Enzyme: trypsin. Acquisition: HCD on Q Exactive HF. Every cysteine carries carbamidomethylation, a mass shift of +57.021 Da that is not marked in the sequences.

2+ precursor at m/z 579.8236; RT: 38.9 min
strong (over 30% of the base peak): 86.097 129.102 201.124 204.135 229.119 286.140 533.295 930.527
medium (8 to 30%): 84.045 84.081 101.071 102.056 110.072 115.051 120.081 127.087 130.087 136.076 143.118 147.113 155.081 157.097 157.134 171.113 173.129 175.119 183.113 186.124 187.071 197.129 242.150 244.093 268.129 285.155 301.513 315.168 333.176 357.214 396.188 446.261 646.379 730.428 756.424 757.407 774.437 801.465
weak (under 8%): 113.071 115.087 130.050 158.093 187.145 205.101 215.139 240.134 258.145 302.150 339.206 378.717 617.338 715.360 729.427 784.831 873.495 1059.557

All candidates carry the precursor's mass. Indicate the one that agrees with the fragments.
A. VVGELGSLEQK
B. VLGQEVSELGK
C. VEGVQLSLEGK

Option C.

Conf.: 99%
Peak assignments: 84.05 (E-H2O immonium) | 84.08 (K-NH3 immonium) | 86.10 (L/I immonium) | 101.07 (Q immonium) | 102.06 (E immonium) | 129.10 (y1-H2O) | 130.09 (y1-NH3) | 147.11 (y1) | 157.10 (internal-GV) | 186.12 (y2-H2O) | 187.07 (internal-EG) | 201.12 (a2) | 204.14 (y2) | 229.12 (b2) | 242.15 (internal-QL) | 258.15 (a3) | 268.13 (b3-H2O) | 285.16 (internal-GVQ) | 286.14 (b3) | 315.17 (y3-H2O) | 333.18 (y3) | 378.72 (y7-H2O²⁺) | 446.26 (y4) | 533.30 (y5) | 646.38 (y6) | 756.42 (y7-H2O) | 757.41 (y7-NH3) | 774.44 (y7) | 930.53 (y9)